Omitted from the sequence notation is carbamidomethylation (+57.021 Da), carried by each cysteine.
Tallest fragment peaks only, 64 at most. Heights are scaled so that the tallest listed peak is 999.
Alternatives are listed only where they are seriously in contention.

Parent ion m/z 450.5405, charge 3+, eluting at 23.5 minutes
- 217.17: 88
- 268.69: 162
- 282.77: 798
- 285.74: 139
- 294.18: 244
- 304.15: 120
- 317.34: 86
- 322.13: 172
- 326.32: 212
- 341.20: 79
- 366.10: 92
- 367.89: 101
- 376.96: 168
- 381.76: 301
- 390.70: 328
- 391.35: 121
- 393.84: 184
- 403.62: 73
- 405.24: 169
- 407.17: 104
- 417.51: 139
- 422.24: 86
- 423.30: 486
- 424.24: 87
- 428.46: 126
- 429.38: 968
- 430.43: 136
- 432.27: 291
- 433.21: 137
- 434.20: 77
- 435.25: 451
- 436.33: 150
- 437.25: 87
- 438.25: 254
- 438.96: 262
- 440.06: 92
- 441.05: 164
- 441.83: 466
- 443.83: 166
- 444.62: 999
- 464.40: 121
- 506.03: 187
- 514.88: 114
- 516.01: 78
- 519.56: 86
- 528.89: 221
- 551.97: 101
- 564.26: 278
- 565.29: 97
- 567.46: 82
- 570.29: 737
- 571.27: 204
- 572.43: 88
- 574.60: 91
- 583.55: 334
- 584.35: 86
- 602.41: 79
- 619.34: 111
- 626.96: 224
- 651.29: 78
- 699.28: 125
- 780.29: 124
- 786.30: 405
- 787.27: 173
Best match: PSHLESEFEM(+15.99)K (99%)
Formula: C58H88N14O21S | Calculated monoisotopic mass: 1348.5969 Da | Mass error: +2.0 ppm | Share of listed intensity explained: 60% | Bonds covered: 10 of 10 | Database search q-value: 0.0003 | Neutral mass: 1348.600 Da | Termini: one end was not made by the enzyme
Labelled peaks:
282.77  b5(2+)
294.18  y2
304.15  b3-H2O
322.13  b3
326.32  b6(2+)
341.20  y5-H2O(2+)
381.76  b7-H2O(2+)
390.70  b7(2+)
393.84  y6(2+)
405.24  y3-H2O
423.30  y3
424.24  y3+i
435.25  b4
436.33  b4+i
444.62  parent-H2O(3+)
464.40  b8(2+)
514.88  y8(2+)
528.89  b9(2+)
564.26  b5
565.29  b5+i
570.29  y4
571.27  y4+i
583.55  y9(2+)
602.41  b10(2+)
626.96  y10(2+)
651.29  b6
699.28  y5
780.29  b7
786.30  y6
787.27  y6+i

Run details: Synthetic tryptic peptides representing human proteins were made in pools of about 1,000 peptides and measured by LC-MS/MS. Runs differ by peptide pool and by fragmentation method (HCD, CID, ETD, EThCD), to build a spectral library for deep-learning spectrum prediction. Peptides were fragmented with CID and the spectra were recorded on Orbitrap Fusion ETD. Low-resolution MS/MS; allow 0.5 m/z on fragment masses. These are synthetic peptides, not a digest.